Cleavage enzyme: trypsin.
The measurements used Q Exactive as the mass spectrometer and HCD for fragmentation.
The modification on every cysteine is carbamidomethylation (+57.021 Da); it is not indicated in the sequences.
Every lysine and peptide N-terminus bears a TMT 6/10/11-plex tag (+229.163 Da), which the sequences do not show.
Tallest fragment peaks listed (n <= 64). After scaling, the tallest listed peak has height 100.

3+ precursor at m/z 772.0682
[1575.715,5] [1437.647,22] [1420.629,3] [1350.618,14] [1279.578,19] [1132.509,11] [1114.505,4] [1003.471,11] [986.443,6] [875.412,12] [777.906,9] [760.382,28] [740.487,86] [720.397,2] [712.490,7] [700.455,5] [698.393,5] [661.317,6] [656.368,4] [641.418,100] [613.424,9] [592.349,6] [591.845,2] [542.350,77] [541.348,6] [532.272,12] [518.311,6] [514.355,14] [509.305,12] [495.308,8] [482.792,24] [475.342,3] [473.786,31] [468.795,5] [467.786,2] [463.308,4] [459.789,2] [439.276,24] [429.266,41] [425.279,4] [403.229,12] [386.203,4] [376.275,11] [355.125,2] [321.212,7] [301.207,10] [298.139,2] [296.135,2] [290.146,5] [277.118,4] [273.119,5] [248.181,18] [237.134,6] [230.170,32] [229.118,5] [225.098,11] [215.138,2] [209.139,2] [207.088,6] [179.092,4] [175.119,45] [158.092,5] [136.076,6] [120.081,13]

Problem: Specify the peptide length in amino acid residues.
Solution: Residue count: 18.

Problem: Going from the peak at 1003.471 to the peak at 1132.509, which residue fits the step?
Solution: The residue matching the gap of 129.038 is glutamate (E), residue mass 129.043.

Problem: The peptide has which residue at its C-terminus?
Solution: Arginine, R.

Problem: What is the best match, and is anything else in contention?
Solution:
1) AQLVVHSAFEQDVEELDR [0.99]

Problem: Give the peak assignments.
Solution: 641.418 [b4], 740.487 [b5], 542.350 [b3], 175.119 [y1], 429.266 [b2], 230.170 [whole tag], 473.786 [b7-H2O++], 760.382 [y6], 439.276 [b6++], 482.792 [b7++], 1437.647 [y12], 1279.578 [y10], 514.355 [a3], 1350.618 [y11], 120.081 [immonium F], 532.272 [y4], 509.305 [b8-H2O++], 403.229 [y3], 875.412 [y7], 1132.509 [y9], 225.098 [internal HS], 1003.471 [y8], 301.207 [b1], 613.424 [a4], 777.906 [b12++], 712.490 [a5], 207.088 [internal HS-H2O], 237.134 [internal VH], 661.317 [y5], 986.443 [y8-NH3], 518.311 [b8++], 290.146 [y2], 158.092 [y1-NH3], 273.119 [y2-NH3], 229.118 [internal VE], 277.118 [internal FE], 1114.505 [y9-H2O], 656.368 [b10++], 386.203 [y3-NH3], 1420.629 [y12-NH3], 720.397 [b11++], 209.139 [internal VH-CO], 296.135 [internal HSA], 591.845 [b9++]

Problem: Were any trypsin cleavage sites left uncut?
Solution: No missed sites.

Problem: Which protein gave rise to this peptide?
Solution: Protein mono-ADP-ribosyltransferase PARP10 (PARP10, Q53GL7), residues 707 to 724.

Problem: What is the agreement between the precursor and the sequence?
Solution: Compared with the calculated m/z (772.0674), the error amounts to +1.0 ppm.